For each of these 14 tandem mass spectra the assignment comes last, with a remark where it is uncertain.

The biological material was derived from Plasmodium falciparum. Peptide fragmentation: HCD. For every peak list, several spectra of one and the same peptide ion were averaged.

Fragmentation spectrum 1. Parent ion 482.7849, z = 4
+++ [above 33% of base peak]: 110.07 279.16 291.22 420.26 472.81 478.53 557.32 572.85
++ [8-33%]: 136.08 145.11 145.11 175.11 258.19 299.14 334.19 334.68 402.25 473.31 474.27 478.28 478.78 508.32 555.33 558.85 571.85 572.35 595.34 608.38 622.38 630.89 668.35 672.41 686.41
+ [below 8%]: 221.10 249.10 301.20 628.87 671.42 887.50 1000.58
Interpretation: [+144.1021]-LSEVVK[+144.1021]AEVQHEK[+144.1021] - 99%
Ions assigned:
110.07: H immonium
145.11: tag ion
258.19: b1
279.16: y3++
291.22: y1
334.19: y4-H2O++
334.68: y4-NH3++
402.25: y2-H2O
420.26: y2
472.81: b6++
473.31: b6++ iso1
474.27: b3
478.28: parent-H2O++++
478.53: parent-NH3++++
478.78: parent-NH3++++ iso1
508.32: b7++
555.33: b4-H2O
557.32: y3
572.35: int(VK[+144.1021]AE)
572.85: b8++
622.38: b9++
628.87: y8++
668.35: y4-NH3
672.41: b5
686.41: b10++

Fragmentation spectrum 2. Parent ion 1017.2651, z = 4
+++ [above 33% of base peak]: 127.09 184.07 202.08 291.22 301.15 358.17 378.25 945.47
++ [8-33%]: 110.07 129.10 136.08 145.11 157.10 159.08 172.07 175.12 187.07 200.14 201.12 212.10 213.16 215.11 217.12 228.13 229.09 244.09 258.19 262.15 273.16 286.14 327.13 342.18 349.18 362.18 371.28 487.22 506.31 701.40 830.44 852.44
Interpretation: [+144.1021]-IISNEEDPNNINNIIVISTDQILSC[+57.0215]LM[+15.9949]SC[+57.0215]VQSK[+144.1021] - 90%
Ions assigned:
145.11: tag ion
258.19: b1
291.22: y1
327.13: int(DPN)
342.18: int(NNI)
371.28: b2
378.25: y2
506.31: y3
701.40: b5
830.44: b6
852.44: y6
945.47: b7

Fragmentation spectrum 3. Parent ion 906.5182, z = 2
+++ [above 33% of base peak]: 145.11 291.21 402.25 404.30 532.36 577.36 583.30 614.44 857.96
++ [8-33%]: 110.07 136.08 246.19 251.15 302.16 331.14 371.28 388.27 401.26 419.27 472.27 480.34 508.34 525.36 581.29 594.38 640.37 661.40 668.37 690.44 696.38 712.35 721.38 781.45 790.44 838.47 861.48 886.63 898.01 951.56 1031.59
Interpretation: [+144.1021]-ILHC[+57.0215]LGLAEEIQK[+144.1021] - 99%
Ions assigned:
110.07: H immonium
145.11: tag ion
251.15: int(LH)
291.21: y1
331.14: int(C[+57.0215]LG)
371.28: b2
401.26: y2-H2O
402.25: y2-NH3
419.27: y2
480.34: a3
508.34: b3
532.36: y3
640.37: a4
661.40: y4
668.37: b4
721.38: y11++
781.45: b5
790.44: y5
838.47: b6
861.48: y6
898.01: parent-NH3++
951.56: b7
1031.59: y8

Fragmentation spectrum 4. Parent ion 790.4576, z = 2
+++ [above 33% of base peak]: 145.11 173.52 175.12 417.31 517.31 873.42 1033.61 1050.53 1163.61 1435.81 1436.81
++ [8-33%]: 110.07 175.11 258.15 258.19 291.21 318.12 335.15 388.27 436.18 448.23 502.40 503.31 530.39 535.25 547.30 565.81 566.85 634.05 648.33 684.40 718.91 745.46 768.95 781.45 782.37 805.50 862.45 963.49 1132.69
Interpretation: [+144.1021]-K[+144.1021]ISTSVEVLC[+57.0215]R - 99%
Ions assigned:
145.11: tag ion
175.12: y1
318.12: y2-NH3
335.15: y2
417.31: b1
448.23: y3
502.40: a2
517.31: b7++
530.39: b2
547.30: y4
566.85: b8++
781.45: parent-H2O++
805.50: b5
862.45: y7
963.49: y8
1033.61: b7
1050.53: y9
1132.69: b8
1163.61: y10

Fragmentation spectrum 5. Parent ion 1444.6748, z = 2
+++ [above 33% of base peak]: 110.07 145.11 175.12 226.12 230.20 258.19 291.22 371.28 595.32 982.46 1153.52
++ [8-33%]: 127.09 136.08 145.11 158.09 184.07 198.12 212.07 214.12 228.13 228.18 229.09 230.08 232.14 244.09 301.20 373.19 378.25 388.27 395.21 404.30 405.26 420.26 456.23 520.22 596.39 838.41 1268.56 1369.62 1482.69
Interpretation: [+144.1021]-IIPQFM[+15.9949]C[+57.0215]QGGDITNGNGSGGESIYGR - 90%
Ions assigned:
136.08: Y immonium
145.11: tag ion
158.09: y1-NH3
175.12: y1
198.12: int(PQ-CO)
226.12: int(PQ)
229.09: int(GNG)
230.08: int(GGD)
230.20: a1
232.14: y2
244.09: int(GGE)
258.19: b1
371.28: b2
373.19: int(PQF)
395.21: y3
520.22: int(PQFM[+15.9949])
595.32: y5
596.39: b4
838.41: y8
982.46: y10
1153.52: y12

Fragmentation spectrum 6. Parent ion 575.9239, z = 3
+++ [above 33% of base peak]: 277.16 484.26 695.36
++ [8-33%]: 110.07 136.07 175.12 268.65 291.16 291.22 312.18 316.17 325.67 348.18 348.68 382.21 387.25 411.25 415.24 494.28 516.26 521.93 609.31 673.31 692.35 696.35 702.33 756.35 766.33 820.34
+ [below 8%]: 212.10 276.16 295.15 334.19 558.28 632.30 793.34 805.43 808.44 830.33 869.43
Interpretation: [+144.1021]-GNVS[+79.9663]PNIM[+15.9949]DM[+15.9949]VHR - 99%
Ions assigned:
110.07: H immonium
175.12: y1
295.15: y2-NH3
312.18: y2
316.17: b2
387.25: a3
411.25: y3
415.24: b3
484.26: b4-H3PO4
494.28: y4-CH4SO
558.28: y4
609.31: y5-CH4SO
673.31: y5
695.36: b6-H3PO4
696.35: b6-H3PO4 iso1
756.35: y6-CH4SO
793.34: b6
808.44: b7-H3PO4
820.34: y6
869.43: y7-CH4SO

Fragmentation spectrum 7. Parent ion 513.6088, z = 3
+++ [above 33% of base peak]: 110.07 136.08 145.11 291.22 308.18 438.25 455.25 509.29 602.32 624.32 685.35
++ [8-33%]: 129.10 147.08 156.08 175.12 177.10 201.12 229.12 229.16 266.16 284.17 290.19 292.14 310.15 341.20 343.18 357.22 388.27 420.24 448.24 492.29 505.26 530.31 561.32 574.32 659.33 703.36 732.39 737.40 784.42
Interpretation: [+144.1021]-LGSGAYGEVLLC[+57.0215]R - 90%
Ions assigned:
136.08: Y immonium
145.11: tag ion
175.12: y1
448.24: y3
505.26: y8++
530.31: b5
561.32: y4
732.39: b7-H2O

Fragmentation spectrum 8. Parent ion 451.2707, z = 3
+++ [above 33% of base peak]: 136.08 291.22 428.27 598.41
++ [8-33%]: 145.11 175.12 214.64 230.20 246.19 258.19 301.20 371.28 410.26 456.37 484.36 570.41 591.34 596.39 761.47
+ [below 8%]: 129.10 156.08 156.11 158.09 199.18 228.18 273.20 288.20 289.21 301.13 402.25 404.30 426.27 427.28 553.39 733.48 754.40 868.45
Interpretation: [+144.1021]-IILNYYHK[+144.1021] - 99%
Ions assigned:
136.08: Y immonium
145.11: tag ion
214.64: y2++
230.20: a1
258.19: b1
273.20: y1-H2O
291.22: y1
301.13: int(YH)
371.28: b2
410.26: y2-H2O
428.27: y2
456.37: a3
484.36: b3
570.41: a4
591.34: y3
598.41: b4
733.48: a5
754.40: y4
761.47: b5
868.45: y5

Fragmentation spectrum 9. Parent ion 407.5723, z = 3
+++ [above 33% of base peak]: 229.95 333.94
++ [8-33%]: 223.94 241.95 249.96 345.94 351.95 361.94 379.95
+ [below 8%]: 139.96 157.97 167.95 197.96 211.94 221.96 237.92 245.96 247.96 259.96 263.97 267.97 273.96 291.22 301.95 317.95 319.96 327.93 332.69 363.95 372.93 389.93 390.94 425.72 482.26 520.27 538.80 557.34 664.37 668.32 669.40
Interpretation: [+144.1021]-LLADGC[+57.0215]K[+144.1021]R - 90%
Ions assigned:
332.69: y4++
425.72: y6++
482.26: y7++
557.34: b4
664.37: y4

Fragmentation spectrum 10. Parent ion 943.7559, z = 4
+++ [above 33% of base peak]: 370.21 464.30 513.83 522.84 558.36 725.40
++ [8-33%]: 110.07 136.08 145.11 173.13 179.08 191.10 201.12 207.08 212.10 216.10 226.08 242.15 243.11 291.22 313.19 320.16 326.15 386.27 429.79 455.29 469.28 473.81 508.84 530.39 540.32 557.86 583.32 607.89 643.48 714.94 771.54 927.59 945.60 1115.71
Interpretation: [+144.1021]-K[+144.1021]IIGASSVAVVDFGEDSAEK[+144.1021]DFLLSQNQTVTA - 90%
Ions assigned:
145.11: tag ion
173.13: int(LS-CO)
191.10: y2
201.12: int(LS)
216.10: int(SQ)
242.15: int(IGA)
243.11: int(QN)
386.27: b5++
429.79: b6++
464.30: b7-H2O++
513.83: b8-H2O++
522.84: b8++
530.39: b2
558.36: b9++
607.89: b10++
643.48: b3
714.94: b12++
771.54: b5
927.59: b7-H2O
945.60: b7
1115.71: b9

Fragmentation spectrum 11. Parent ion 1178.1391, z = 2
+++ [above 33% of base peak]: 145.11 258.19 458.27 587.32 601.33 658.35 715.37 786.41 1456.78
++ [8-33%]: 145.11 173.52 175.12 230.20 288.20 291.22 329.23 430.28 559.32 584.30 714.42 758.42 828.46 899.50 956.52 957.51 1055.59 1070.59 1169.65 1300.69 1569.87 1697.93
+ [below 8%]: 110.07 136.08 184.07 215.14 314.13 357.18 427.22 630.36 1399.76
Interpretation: [+144.1021]-IAEEAGAIGVMVLENIPSELR - 99%
Ions assigned:
145.11: tag ion
175.12: y1
230.20: a1
258.19: b1
288.20: y2
314.13: int(PSE)
329.23: b2
357.18: int(LEN)
427.22: int(IPSE)
430.28: a3
458.27: b3
559.32: a4
584.30: y5-NH3
587.32: b4
601.33: y5
630.36: a5
658.35: b5
714.42: y6
715.37: b6
758.42: a7
786.41: b7
828.46: y7
899.50: b8
956.52: b9
957.51: y8
1055.59: b10
1070.59: y9
1169.65: y10
1300.69: y11
1399.76: y12
1456.78: y13
1569.87: y14
1697.93: y16

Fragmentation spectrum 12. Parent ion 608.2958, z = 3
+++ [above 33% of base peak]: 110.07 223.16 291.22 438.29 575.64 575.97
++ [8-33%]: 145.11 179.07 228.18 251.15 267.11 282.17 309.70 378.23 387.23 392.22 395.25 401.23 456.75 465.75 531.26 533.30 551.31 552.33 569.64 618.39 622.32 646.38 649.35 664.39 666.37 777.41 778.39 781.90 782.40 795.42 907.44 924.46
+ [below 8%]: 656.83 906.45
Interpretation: [+144.1021]-HISS[+79.9663]IHEENNFK[+144.1021] - 80% / [+144.1021]-HIS[+79.9663]SIHEENNFK[+144.1021] - 20%
These differ only in where the modification sits.
Ions assigned, taking the likeliest candidate:
110.07: H immonium
145.11: tag ion
223.16: int(IH-CO)
251.15: int(IH)
267.11: int(HE)
282.17: b1
291.22: y1
395.25: b2
401.23: b6-H3PO4++
438.29: y2
465.75: b7-H3PO4++
531.26: y7++
551.31: b4-H3PO4
552.33: y3
575.64: parent-H3PO4+++
575.97: parent-H3PO4+++ iso1
622.32: y9-H3PO4++
649.35: y4-NH3
664.39: b5-H3PO4
666.37: y4
777.41: y5-H2O
778.39: y5-NH3
795.42: y5
906.45: y6-H2O
907.44: y6-NH3
924.46: y6

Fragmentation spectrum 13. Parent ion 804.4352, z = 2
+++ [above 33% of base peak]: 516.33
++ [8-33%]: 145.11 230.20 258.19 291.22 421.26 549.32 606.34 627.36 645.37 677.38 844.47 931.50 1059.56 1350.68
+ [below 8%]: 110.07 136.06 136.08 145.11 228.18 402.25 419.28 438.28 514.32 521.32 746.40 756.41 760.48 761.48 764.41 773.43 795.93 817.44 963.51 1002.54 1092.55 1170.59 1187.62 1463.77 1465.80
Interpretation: [+144.1021]-IYQGASAQEPQK[+144.1021] - 99%
Ions assigned:
136.08: Y immonium
145.11: tag ion
230.20: a1
258.19: b1
291.22: y1
402.25: y2-NH3
419.28: y2
421.26: b2
516.33: y3
521.32: a3
549.32: b3
606.34: b4
627.36: y4-H2O
645.37: y4
677.38: b5
746.40: b6-H2O
756.41: y5-NH3
764.41: b6
773.43: y5
795.93: parent-NH3++
817.44: b7-H2O
844.47: y6
931.50: y7
963.51: b8
1002.54: y8
1059.56: y9
1092.55: b9
1170.59: y10-NH3
1187.62: y10
1350.68: y11

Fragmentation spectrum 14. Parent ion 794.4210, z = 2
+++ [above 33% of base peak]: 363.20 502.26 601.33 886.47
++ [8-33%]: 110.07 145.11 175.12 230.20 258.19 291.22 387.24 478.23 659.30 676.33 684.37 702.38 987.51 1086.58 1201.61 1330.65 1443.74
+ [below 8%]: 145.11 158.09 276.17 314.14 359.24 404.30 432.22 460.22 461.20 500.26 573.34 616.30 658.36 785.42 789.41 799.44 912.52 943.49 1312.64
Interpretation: [+144.1021]-IEDVTPIPTDSTR - 99%
Ions assigned:
145.11: tag ion
158.09: y1-NH3
175.12: y1
230.20: a1
258.19: b1
276.17: y2
314.14: int(PTD)
359.24: a2
363.20: y3
387.24: b2
460.22: y4-H2O
461.20: y4-NH3
478.23: y4
502.26: b3
573.34: a4
601.33: b4
659.30: y6-NH3
676.33: y6
684.37: b5-H2O
702.38: b5
785.42: parent-H2O++
789.41: y7
799.44: b6
886.47: y8
912.52: b7
987.51: y9
1086.58: y10
1201.61: y11
1330.65: y12